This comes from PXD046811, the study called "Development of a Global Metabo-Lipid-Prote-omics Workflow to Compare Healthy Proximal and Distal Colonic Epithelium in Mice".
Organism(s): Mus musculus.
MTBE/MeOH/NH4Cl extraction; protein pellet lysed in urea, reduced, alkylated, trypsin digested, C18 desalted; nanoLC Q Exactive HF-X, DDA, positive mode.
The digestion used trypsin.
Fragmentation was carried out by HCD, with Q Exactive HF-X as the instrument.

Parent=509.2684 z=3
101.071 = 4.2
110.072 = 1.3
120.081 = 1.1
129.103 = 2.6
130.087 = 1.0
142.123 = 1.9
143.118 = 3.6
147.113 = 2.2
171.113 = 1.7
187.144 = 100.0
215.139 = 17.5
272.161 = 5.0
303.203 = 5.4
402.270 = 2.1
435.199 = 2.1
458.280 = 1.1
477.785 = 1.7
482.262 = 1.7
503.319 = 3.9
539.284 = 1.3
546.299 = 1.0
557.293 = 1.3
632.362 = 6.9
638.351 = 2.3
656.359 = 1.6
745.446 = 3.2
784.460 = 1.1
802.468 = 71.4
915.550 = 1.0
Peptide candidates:
1) RYDPSKEWFLGK (60%)
Peak annotations:
y1-H2O: 129.103
y1: 147.113
b3: 435.199
immonium F: 120.081
y9^2+: 546.299
y1-NH3: 130.087
Further peaks fit a co-eluting peptide: TIGLETVGVK, charge 2, m/z 508.80; its peaks: b2 215.139, b3 272.161, y3 303.203, y4 402.270, y5 503.319, y6 632.362, y7 745.446, y8 802.468, y9 915.550